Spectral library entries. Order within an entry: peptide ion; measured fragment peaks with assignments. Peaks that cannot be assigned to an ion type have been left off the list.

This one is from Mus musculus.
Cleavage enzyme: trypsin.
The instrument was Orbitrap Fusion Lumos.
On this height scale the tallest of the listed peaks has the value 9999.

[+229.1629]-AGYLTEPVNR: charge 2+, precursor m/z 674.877
<pre>
1048.542 / 709 = y9
991.520 / 458 = y8
961.518 / 345 = b7
864.467 / 2491 = b6
846.456 / 451 = b6-H2O
836.472 / 926 = a6
828.456 / 465 = y7
735.425 / 1593 = b5
717.414 / 887 = b5-H2O
715.376 / 603 = y6
634.377 / 1883 = b4
614.327 / 346 = y5
606.383 / 380 = a4
521.293 / 2336 = b3
493.299 / 1007 = a3
485.284 / 3618 = y4
468.257 / 1454 = y4-NH3
358.230 / 1446 = b2
311.172 / 532 = int PVN
301.208 / 1022 = b1
289.162 / 369 = y2
273.213 / 1073 = a1
272.136 / 1390 = y2-NH3
230.171 / 9999 = tag ion
197.129 / 838 = int PV
175.119 / 3737 = y1
169.134 / 1145 = int PV-CO
158.093 / 846 = y1-NH3
136.076 / 2019 = Imm-Y
</pre>
How sure: high

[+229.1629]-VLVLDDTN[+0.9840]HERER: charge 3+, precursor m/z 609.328
<pre>
1268.548 / 727 = y10-NH3
1100.603 / 840 = b8
884.531 / 2135 = b6
824.365 / 610 = y6-NH3
769.503 / 1859 = b5
726.366 / 1128 = y5
709.339 / 1953 = y5-NH3
654.477 / 1163 = b4
603.655 / 971 = p-NH3^3
589.306 / 596 = y4
572.280 / 1886 = y4-NH3
552.253 / 643 = int HERE
541.392 / 4628 = b3
529.238 / 1814 = y8^2
520.727 / 561 = y8-NH3^2
513.397 / 816 = a3
471.724 / 3120 = y7^2
463.211 / 702 = y7-NH3^2
443.237 / 644 = y3-NH3
442.323 / 6015 = b2
414.329 / 553 = a2
363.687 / 9999 = y5^2
355.173 / 2290 = y5-NH3^2
329.239 / 3335 = b1
304.162 / 1028 = y2
301.244 / 2649 = a1
286.152 / 830 = y2-H2O
267.109 / 745 = int HE
230.636 / 813 = y3^2
230.171 / 8534 = tag ion
213.160 / 1196 = int LV
185.165 / 1212 = int LV-CO
175.119 / 5595 = y1
158.093 / 776 = y1-NH3
157.109 / 618 = y1-H2O
</pre>
How sure: high